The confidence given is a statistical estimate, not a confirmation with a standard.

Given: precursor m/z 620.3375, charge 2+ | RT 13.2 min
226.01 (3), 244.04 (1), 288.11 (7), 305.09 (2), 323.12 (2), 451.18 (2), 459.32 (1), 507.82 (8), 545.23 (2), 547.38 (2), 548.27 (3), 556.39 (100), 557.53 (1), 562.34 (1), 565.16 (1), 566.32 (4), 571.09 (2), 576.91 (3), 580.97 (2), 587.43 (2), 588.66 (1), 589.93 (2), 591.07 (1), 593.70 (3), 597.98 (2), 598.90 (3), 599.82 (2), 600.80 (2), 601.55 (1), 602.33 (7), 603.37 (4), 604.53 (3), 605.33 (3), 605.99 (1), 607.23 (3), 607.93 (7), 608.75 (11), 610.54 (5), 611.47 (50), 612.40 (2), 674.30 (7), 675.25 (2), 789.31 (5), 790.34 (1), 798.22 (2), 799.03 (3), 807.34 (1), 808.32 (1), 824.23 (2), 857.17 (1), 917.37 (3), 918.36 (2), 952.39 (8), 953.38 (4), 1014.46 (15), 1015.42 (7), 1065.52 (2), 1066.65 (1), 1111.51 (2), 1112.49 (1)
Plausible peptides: {"KPPKDEQELR": "near certain"}
PTMs: none
Chemical formula: C53H90N16O18
Matched intensity: 72%
Cleavages seen: 8 of 9
Protein match: Thiol:disulfide interchange protein DsbA (dsbA, P32557)
Residues: 117-126
Organism: Vibrio cholerae
Ion assignments:
226.01 3 b2
244.04 1 ?
288.11 7 y2
305.09 2 b3-H2O
323.12 2 ?
451.18 2 ?
459.32 1 ?
507.82 8 y8++
545.23 2 y4
547.38 2 ?
548.27 3 b5-H2O
556.39 100 y9++
557.53 1 ?
562.34 1 ?
565.16 1 ?
566.32 4 b5
571.09 2 ?
576.91 3 ?
580.97 2 ?
587.43 2 ?
588.66 1 ?
589.93 2 ?
591.07 1 ?
593.70 3 ?
597.98 2 ?
598.90 3 ?
599.82 2 ?
600.80 2 ?
601.55 1 ?
602.33 7 ?
603.37 4 ?
604.53 3 ?
605.33 3 ?
605.99 1 ?
607.23 3 ?
607.93 7 ?
608.75 11 ?
610.54 5 ?
611.47 50 precursor-H2O++
612.40 2 ?
674.30 7 y5
675.25 2 y5 isotope
789.31 5 y6
790.34 1 y6 isotope
798.22 2 ?
799.03 3 ?
807.34 1 ?
808.32 1 ?
824.23 2 ?
857.17 1 ?
917.37 3 y7
918.36 2 y7 isotope
952.39 8 b8
953.38 4 b8 isotope
1014.46 15 y8
1015.42 7 y8 isotope
1065.52 2 b9
1066.65 1 b9 isotope
1111.51 2 y9
1112.49 1 y9 isotope

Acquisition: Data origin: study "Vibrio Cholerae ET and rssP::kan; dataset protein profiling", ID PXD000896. Sampled organism(s): Vibrio cholerae. Conditions of this sample: strain: N16961 (El Tor O1); material: culture supernatant; genotype: rssP::kan (rhombosortase VC1981 insertion mutant); medium: LB broth; fraction: gel segment 10. For digestion, trypsin was used. MS used: LTQ Orbitrap Velos. Fragment tolerance: 0.5 m/z.